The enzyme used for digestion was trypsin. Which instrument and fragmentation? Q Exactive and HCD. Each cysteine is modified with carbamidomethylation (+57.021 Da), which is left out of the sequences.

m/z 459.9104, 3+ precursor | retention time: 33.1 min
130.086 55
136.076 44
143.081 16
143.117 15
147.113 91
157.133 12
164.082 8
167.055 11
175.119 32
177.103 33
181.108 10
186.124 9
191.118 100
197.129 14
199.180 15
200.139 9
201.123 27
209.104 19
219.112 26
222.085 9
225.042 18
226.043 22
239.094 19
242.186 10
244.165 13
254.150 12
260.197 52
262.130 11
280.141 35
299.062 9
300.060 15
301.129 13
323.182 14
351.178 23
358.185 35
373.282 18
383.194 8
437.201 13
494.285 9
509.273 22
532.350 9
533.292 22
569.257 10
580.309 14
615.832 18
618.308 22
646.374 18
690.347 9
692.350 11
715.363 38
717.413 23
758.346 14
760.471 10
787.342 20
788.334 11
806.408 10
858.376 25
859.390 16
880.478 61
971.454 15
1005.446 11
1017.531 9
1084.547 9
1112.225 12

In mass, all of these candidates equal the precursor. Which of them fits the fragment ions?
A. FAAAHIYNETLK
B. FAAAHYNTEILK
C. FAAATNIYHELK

B - FAAAHYNTEILK. Matched b and y ions by option: 8 for A, 11 for B and 7 for C.

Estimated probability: 0.99
What each peak is: y1 147.113, y2 260.197, y3 373.282, y6 717.413, y7 880.478, y8 1017.531, y8^2 509.273, y10^2 580.309, y11^2 615.832, b2 219.112, b9 1005.446, y1-17 130.086, y2-18 242.186, a2 191.118, int AA 143.081, int AH-28 181.108, int AH 209.104, int AAH 280.141, int HY 301.129, int AAAH 351.178, imm(Y) 136.076